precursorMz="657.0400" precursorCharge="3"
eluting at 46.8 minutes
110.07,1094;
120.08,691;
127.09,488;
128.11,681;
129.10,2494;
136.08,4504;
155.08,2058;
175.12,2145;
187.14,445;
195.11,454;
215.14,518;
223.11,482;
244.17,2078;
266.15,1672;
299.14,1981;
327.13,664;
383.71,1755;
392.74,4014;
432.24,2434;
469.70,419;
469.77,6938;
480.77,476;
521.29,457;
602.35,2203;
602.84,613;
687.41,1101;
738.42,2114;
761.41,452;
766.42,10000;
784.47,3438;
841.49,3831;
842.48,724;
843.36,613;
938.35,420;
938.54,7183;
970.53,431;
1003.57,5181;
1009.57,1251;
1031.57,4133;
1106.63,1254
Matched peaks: 175.12 is y1; 687.41 is y6; 784.47 is y7; 392.74 is y7^2; 841.49 is y8; 938.54 is y9; 469.77 is y9^2; 1009.57 is y10; 1106.63 is y11; 766.42 is b7; 383.71 is b7^2; 432.24 is b8^2; 480.77 is b9^2; 1031.57 is b10; 266.15 is b2-18; 128.11 is a1; 738.42 is a7; 1003.57 is a10; 127.09 is internal PG-28; 155.08 is internal PG; 187.14 is internal LT-28; 195.11 is internal PP; 215.14 is internal LT
Best match: [Acetyl]-LQSRPAAPPAPGPGQLTLR (prob. 35%); alternatively none of these (prob. 65%)
Observed mass: 1968.098 Da

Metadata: Material from Homo sapiens was analysed. Experimental condition: run type: fraction series; material: kidney cortex biopsy, pooled; fraction: gel slice 14. The protease here was trypsin. Spectra were acquired on Q Exactive HF.